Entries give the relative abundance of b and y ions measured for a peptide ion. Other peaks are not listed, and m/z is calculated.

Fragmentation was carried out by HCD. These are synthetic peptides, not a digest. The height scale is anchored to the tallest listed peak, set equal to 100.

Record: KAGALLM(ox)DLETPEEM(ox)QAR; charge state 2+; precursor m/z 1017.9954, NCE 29
175.119 (21) y1
200.139 (6) b2
246.156 (9) y2
257.161 (9) b3
328.198 (20) b4
374.215 (11) y3
441.282 (46) b5
521.250 (14) y4
554.366 (57) b6
650.293 (16) y5
701.401 (15) b7
816.428 (34) b8
876.388 (94) y7
929.512 (18) b9
977.436 (100) y8
1058.555 (30) b10
1106.478 (44) y9
1159.603 (33) b11
1219.562 (49) y10
1334.589 (37) y11
1481.625 (33) y12
1594.709 (22) y13

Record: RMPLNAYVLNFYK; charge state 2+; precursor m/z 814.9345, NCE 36
147.113 (49) y1
288.149 (10) b2
310.176 (59) y2
342.187 (26) b6^2
423.718 (19) b7^2
457.245 (24) y3
473.252 (13) b8^2
473.755 (5) y7^2
498.286 (7) b4
529.794 (4) b9^2
571.287 (13) y4
612.329 (18) b5
660.350 (9) b11^2
683.366 (65) b6
684.372 (24) y5
846.429 (99) b7
945.497 (100) b8
946.503 (31) y7
1058.582 (44) b9
1172.625 (74) b10
1319.693 (19) b11
1482.756 (4) b12

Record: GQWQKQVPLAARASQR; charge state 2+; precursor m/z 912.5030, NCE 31
175.119 (68) y1
186.087 (29) b2
303.178 (8) y2
372.167 (43) b3
390.210 (18) y3
461.247 (28) y4
500.225 (26) b4
598.847 (12) y11^2
628.320 (14) b5
662.894 (41) y12^2
688.385 (7) y6
717.902 (6) b13^2
726.923 (24) y13^2
756.379 (65) b6
819.963 (70) y14^2
825.447 (11) b15^2
855.447 (87) b7
883.992 (12) y15^2
969.559 (100) y9
1065.584 (7) b9
1068.627 (28) y10
1196.686 (30) y11
1324.781 (16) y12
1363.759 (13) b12
1649.887 (15) b15

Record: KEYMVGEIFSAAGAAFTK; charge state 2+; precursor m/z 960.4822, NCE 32
147.113 (50) y1
248.160 (54) y2
258.145 (45) b2
395.229 (48) y3
421.208 (32) b3
466.266 (44) y4
537.303 (11) y5
552.249 (32) b4
594.325 (52) y6
651.317 (41) b5
665.362 (46) y7
708.339 (14) b6
736.399 (20) y8
823.431 (39) y9
837.381 (25) b7
950.465 (31) b8
970.499 (67) y10
1083.583 (38) y11
1097.534 (14) b9
1212.626 (12) y12
1269.647 (100) y13
1368.716 (37) y14
1499.756 (21) y15
1525.736 (16) b15
1662.820 (12) y16